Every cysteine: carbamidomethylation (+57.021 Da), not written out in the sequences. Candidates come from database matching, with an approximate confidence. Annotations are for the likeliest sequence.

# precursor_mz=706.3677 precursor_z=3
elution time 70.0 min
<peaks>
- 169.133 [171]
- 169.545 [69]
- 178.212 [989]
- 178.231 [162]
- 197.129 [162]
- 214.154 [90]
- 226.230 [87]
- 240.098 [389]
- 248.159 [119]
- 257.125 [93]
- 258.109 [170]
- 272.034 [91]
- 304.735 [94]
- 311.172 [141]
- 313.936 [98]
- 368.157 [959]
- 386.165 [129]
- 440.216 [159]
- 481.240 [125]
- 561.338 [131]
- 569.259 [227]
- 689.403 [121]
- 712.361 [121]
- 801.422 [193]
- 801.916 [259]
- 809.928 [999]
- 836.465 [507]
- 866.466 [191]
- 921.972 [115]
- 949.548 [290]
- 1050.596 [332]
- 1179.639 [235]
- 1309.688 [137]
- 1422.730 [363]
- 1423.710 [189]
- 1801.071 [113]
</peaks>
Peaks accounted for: 248.159 y2+ +TK | 561.338 y4+ +K[GG]A | 689.403 y5+ +Q | 836.465 y6+ +F | 949.548 y7+ +L | 1050.596 y8+ +T | 1179.639 y9+ +E | 1422.730 y11+ +NE | 809.928 y13++ +PV | 866.466 y14++ +L | 258.109 b2+ +EQ | 386.165 b3+ +Q | 801.422 y13-NH3++ | 240.098 b2-H2O+ | 368.157 b3-H2O+ | 481.240 b4-H2O+ | 169.133 PV-CO internal | 197.129 PV internal | 257.125 QQ internal | 311.172 PVN internal | 440.216 PVNE internal | 569.259 PVNEE internal
Peptide matches: {"EQQLPVNEETLFQK[GG]ATK": "confident, 99%"}
Modifications: a diglycine remnant of ubiquitin on K14
Error: +0.6 ppm
Matched intensity: 70%
Species: Homo sapiens
Measured neutral mass: 2116.081 Da

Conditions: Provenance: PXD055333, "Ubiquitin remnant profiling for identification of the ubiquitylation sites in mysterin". Source organism: Homo sapiens. The sample: strain: HEK293T; material: cells; genotype: mysterin RING finger and RZ finger mutant (H4014N/H4509A) overexpression; extract: K-ε-GG ubiquitin remnant peptide enrichment. The proteins had been digested by trypsin. The mass spectrometer used was Orbitrap Fusion Lumos, with HCD as the fragmentation method.